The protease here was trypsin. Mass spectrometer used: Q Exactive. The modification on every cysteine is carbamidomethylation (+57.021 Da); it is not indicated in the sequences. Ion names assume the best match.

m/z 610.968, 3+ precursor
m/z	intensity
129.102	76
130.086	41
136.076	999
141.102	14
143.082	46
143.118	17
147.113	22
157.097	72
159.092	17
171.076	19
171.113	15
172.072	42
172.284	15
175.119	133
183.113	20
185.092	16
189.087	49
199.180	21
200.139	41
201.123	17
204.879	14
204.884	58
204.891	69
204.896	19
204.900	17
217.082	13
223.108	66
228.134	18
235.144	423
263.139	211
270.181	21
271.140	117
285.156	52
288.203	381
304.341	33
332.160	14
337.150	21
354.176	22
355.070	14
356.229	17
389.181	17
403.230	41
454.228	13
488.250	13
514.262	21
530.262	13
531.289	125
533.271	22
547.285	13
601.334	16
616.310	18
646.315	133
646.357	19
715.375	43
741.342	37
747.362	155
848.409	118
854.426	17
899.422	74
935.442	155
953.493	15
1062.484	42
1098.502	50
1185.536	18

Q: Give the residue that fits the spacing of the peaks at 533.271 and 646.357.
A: Subtraction gives 113.086, which matches the residue mass of leucine or isoleucine (L/I) (113.084).

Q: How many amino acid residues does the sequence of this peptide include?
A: The peptide has 16 residues.

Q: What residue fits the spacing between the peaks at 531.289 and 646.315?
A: The gap equals 115.026 and corresponds to aspartate (D), which has a residue mass of 115.027.

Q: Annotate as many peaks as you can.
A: y1 = 175.119 | y2 = 288.203 | y3 = 403.230 | y4 = 531.289 | y5 = 646.315 | y6 = 747.362 | y7 = 848.409 | y8 = 935.442 | y9 = 1098.502 | y10 = 1185.536 | b2 = 263.139 | b5 = 533.271 | b6 = 646.357 | y4-NH3 = 514.262 | b7-H2O = 715.375 | a2 = 235.144 | int(VG-CO) = 129.102 | int(VG) = 157.097 | int(ST-H2O) = 171.076 | int(GN) = 172.072 | int(LS-H2O) = 183.113 | int(ST) = 189.087 | int(NL-CO) = 200.139 | int(LS) = 201.123 | int(TD) = 217.082 | int(NL) = 228.134 | int(VGN) = 271.140 | int(GNL) = 285.156 | immonium Y = 136.076

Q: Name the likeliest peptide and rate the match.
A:
1. VYVGNLSYSTTDQDLR (99%)

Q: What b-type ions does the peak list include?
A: b2, b5 and b6.

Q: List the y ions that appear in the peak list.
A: y1, y2, y3, y4, y5, y6, y7, y8, y9 and y10.